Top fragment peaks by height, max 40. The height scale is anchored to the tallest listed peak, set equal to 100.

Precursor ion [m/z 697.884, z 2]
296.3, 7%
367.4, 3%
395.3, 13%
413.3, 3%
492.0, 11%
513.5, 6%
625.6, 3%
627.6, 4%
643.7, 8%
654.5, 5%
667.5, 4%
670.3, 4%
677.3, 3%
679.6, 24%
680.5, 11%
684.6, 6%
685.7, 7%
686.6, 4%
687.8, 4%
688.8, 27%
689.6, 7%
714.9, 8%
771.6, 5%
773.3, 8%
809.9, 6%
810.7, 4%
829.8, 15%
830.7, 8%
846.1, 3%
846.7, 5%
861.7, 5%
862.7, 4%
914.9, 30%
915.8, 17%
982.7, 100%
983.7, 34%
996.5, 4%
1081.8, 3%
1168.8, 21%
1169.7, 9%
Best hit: LISVPYVDM[Oxidation]TLK 90%
Mods: oxidation on M9
Elemental formula: C64H107N13O19S
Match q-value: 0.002
Observed mass: 1393.753 Da
Residues whose order the peaks leave open: S3-V4, P5-K12
Assigned peaks:
y8: 982.7
y8^2: 492.0
y10 +SV: 1168.8
b4: 413.3
b3-H2O: 296.3
b4-H2O: 395.3
precursor-H2O^2: 688.8
y8 iso1: 983.7
y10 iso1: 1169.7

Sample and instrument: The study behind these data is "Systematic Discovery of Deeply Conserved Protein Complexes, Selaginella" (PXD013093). Biological source: Selaginella moellendorffii. Sample conditions: run type: fraction series; material: green tissue; extract: native protein extract, size exclusion chromatography; fraction: SEC fraction 20. Digestion enzyme: trypsin. Instrument used: Orbitrap Fusion Lumos. Fragment tolerance: 0.5 m/z.